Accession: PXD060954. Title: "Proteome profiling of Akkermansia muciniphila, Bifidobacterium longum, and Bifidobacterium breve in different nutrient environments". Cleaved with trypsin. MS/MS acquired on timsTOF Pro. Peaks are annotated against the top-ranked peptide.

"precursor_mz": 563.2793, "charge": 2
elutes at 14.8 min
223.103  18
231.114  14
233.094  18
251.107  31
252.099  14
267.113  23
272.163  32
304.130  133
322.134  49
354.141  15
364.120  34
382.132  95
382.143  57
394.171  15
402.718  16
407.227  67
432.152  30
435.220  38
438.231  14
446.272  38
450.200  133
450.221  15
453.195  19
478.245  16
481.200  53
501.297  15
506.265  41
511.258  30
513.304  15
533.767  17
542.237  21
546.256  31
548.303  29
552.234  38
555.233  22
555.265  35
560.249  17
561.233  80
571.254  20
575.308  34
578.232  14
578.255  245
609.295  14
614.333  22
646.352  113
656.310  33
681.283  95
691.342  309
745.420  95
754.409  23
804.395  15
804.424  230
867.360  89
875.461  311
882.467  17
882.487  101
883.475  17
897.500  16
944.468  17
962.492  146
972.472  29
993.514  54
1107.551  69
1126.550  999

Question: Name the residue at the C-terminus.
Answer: Lysine, written K.

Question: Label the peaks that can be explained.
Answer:
* 450.200 = y4
* 578.255 = y5 +Q
* 691.342 = y6 +I
* 804.424 = y7 +L
* 402.718 = y7(2+)
* 875.461 = y8 +A
* 438.231 = y8(2+)
* 962.492 = y9 +S
* 251.107 = b2 +YS
* 322.134 = b3 +A
* 435.220 = b4 +L
* 548.303 = b5 +I
* 560.249 = y5-H2O
* 561.233 = y5-NH3
* 944.468 = y9-H2O
* 233.094 = b2-H2O
* 304.130 = b3-H2O
* 223.103 = a2
* 407.227 = a4
* 432.152 = internal-QGMD

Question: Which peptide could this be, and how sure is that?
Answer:
1. YSALIQGMDK | probable, 90%

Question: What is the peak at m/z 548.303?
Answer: m/z 548.303: b5, the first 5 residues (YSALI), charge 1+.